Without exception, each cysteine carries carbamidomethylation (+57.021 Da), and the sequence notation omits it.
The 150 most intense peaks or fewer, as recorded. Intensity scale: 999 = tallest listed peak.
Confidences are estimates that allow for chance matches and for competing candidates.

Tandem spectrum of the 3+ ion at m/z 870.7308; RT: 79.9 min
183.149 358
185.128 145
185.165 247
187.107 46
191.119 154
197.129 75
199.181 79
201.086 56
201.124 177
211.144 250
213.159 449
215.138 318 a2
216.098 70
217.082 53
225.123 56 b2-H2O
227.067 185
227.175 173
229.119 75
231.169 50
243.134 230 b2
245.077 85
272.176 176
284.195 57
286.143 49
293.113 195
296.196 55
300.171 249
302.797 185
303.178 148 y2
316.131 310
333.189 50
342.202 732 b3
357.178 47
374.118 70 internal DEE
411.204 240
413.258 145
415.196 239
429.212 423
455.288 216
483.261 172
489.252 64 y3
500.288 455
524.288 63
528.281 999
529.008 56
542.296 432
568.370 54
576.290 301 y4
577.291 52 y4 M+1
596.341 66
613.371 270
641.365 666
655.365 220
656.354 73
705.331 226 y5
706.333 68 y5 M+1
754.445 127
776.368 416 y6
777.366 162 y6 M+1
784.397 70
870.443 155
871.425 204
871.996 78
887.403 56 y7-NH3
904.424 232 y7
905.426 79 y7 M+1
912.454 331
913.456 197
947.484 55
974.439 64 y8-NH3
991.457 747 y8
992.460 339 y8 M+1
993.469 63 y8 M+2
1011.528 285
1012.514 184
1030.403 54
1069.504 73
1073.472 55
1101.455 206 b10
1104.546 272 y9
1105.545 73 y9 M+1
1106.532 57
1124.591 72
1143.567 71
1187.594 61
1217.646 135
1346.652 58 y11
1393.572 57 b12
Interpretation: ELVDEEADEAYELLSQAESWQR (99%)
PTMs: none; Precursor error: -2.4 ppm; Intensity explained: 31%; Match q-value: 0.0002; Stretches of unproven order: E1-L2, D4-A10, Q21-R22

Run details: Sample: Homo sapiens. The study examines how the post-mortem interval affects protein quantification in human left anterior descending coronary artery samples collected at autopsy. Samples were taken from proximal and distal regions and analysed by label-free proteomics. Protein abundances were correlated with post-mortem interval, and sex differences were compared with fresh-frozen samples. Sample details: material: left anterior descending coronary artery, distal segment. Proteolytic enzyme: trypsin. These are HCD spectra acquired on Q Exactive HF.